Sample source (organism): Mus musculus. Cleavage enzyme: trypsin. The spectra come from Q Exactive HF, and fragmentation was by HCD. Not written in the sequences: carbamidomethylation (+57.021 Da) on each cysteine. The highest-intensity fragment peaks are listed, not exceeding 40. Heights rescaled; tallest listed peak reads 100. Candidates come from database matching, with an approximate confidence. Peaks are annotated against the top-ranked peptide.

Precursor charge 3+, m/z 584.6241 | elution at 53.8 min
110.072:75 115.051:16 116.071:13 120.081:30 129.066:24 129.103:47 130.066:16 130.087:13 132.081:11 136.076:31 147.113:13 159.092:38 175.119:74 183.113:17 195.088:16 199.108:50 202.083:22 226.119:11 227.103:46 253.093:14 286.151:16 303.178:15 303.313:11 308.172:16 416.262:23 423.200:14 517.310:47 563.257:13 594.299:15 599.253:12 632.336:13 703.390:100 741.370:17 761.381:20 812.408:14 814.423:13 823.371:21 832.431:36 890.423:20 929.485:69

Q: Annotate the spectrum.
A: y5 at 703.390 | Imm-H at 110.072 | y1 at 175.119 | y7 at 929.485 | internal PE-CO at 199.108 | y4 at 517.310 | internal PE at 227.103 | Imm-W at 159.092 | y6 at 832.431 | y3 at 416.262 | b9 at 823.371 | internal GH at 195.088 | y2-NH3 at 286.151 | b3 at 308.172 | internal GG at 115.051 | y2 at 303.178 | internal HD at 253.093 | b4 at 423.200 | y6-H2O at 814.423 | b6-H2O at 563.257 | internal QP at 226.119

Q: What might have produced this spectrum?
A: IGHDGTGGQPEWTLQR
Posterior probability: 99%

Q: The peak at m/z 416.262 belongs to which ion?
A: The signal at m/z 416.262 is annotated y3: the last 3 residues (LQR), charge 1+.

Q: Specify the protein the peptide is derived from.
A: Oxygen-regulated protein 1 (Rp1, A0A140LHJ6), residues 922 to 937.

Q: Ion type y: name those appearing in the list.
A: y1, y2, y3, y4, y5, y6 and y7.

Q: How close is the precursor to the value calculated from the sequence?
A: m/z calculated: 584.6202. Resulting error: +6.7 ppm.